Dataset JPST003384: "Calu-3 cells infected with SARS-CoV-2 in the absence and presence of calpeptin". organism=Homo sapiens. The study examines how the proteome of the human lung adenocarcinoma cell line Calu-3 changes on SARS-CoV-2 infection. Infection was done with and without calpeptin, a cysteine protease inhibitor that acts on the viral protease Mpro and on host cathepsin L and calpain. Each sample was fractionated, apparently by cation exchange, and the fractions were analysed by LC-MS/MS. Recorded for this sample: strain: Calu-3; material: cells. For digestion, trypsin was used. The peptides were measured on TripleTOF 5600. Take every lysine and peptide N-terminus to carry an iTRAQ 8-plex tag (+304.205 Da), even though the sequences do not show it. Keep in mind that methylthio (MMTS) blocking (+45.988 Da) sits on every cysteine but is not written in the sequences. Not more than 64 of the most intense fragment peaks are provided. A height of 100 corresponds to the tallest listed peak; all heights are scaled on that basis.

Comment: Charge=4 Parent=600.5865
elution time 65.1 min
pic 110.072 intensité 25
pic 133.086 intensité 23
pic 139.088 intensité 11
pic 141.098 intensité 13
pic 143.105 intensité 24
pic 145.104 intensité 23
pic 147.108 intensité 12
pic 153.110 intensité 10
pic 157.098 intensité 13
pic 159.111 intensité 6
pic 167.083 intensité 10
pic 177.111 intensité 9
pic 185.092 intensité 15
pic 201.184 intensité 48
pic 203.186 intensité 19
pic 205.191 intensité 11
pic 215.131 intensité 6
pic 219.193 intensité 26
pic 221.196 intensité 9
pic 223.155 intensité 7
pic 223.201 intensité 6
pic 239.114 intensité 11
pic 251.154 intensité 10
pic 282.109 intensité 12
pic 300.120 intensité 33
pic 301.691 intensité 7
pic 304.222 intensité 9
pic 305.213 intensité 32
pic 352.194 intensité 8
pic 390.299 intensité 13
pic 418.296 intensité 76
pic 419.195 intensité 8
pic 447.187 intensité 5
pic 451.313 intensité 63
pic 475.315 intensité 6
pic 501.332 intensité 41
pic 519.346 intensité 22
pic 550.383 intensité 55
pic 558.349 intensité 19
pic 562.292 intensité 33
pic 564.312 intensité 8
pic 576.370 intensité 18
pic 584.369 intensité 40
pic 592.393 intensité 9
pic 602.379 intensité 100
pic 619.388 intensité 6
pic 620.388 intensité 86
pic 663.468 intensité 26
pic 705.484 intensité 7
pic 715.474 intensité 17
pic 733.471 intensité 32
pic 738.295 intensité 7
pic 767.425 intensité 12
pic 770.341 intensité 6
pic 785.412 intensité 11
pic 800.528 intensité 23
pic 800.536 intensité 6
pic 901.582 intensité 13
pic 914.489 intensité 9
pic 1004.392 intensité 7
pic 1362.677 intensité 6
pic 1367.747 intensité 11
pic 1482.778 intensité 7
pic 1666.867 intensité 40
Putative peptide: LTTLPSDFCGLTHLVK (99%)
Formula: C94[13C]14H179N25[15N]2O29S2
Precursor mass error: -1.9 ppm
Matched intensity: 63%
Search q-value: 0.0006
Observed mass: 2398.317 Da
Order not fixed by the main ion series: F8-L11
Peaks accounted for: 110.072: imm. H, 157.098: int PS-CO, 167.083: int PS-H2O, 185.092: int PS, 239.114: int TH, 282.109: int PSD-H2O, 300.120: int PSD, 305.213: cleaved tag, 352.194: int LTH, 390.299: a1, 418.296: b1, 447.187: int PSDF, 451.313: y1, 501.332: b2-H2O, 519.346: b2, 550.383: y2, 592.393: a3, 602.379: b3-H2O, 620.388: b3, 663.468: y3, 705.484: a4, 715.474: b4-H2O, 733.471: b4, 785.412: y11²⁺, 800.528: y4, 901.582: y5, 1367.747: y9, 1482.778: y10, 1666.867: y12